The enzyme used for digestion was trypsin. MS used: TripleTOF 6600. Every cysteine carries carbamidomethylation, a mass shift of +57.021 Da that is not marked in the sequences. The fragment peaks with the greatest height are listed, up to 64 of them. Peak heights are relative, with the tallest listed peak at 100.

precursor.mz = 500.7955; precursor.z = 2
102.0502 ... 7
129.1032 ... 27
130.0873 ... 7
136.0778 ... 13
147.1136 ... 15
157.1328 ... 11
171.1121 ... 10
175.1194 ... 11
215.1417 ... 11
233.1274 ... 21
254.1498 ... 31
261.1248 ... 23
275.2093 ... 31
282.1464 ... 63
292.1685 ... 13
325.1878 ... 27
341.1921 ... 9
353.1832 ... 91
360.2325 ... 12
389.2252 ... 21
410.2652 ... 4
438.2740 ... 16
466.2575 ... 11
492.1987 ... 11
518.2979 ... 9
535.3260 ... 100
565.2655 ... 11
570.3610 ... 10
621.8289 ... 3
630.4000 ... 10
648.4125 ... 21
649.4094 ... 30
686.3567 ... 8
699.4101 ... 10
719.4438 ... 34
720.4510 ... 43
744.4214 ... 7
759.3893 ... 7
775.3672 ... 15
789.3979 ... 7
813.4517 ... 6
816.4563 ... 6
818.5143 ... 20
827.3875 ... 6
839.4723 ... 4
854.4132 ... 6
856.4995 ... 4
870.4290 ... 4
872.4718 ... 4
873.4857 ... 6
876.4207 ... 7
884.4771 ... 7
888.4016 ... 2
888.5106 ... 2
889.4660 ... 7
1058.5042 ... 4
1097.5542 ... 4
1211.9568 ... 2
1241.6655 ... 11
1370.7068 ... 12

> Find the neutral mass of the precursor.
999.576 Da. Working: subtract the proton mass 1.00728 from the m/z, then multiply by 2.

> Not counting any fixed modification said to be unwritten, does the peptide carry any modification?
Yep: cyclisation to pyroglutamate on the N-terminus.

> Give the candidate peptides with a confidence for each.
- (-17.03)-QAVALPYKK - 99%

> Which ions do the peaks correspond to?
129.10 y1-H2O, 130.09 y1-NH3, 136.08 immonium Y, 147.11 y1, 171.11 internal AV, 233.13 internal PY-CO, 254.15 a3, 261.12 internal PY, 275.21 y2, 282.15 b3, 292.17 internal YK, 325.19 a4, 353.18 b4, 360.23 y6^2+, 438.27 y3, 518.30 y4-NH3, 535.33 y4, 648.41 y5, 719.44 y6, 818.51 y7

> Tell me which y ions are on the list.
y1, y2, y3, y4, y5, y6 and y7.

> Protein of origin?
Mucin-2 (MUC2, Q02817, Homo sapiens), residues 4677 to 4685.

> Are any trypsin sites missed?
After K8; 1 in total.